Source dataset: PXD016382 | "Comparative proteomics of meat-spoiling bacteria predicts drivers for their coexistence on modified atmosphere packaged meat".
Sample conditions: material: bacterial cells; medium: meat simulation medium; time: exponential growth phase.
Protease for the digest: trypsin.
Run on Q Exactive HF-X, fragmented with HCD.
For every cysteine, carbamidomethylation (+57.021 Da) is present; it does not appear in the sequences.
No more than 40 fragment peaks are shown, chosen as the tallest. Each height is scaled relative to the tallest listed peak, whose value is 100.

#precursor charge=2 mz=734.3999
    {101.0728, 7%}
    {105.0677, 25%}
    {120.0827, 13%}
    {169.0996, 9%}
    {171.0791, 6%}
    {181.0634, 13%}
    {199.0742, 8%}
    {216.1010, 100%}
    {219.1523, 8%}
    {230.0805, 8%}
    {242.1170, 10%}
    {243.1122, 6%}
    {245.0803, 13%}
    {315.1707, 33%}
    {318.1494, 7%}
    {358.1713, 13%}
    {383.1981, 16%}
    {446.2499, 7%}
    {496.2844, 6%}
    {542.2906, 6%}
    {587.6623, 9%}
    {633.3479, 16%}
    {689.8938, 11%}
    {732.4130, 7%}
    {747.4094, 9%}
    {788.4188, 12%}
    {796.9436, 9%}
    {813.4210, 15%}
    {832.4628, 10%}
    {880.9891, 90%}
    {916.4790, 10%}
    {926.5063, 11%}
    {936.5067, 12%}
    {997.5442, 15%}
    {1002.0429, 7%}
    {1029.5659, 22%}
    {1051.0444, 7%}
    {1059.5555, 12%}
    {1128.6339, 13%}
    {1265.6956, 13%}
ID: EDLLAIAETEHVK
Estimated probability: 0.90
Alternative assignments: n/a
Modified residues: none
Calculated monoisotopic mass: 1466.7617 Da
Share of listed intensity explained: 10%
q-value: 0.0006
Species: Brochothrix thermosphacta
Neutral mass: 1466.785 Da
Order not shown by the fragments: E1-D2, A7-K13
Fragment assignments: {"y7": 813.4210, "y8": 926.5063, "y9": 997.5442, "b2": 245.0803, "b5": 542.2906}
Probable second peptide in the scan: SQVFSTAVDNQPAVDIHVLQGERPMAK (4+), giving b2 216.1010, b3 315.1707, y4 446.2499, y7 788.4188, y8 916.4790, y9 1029.5659, y10 1128.6339, y11 1265.6956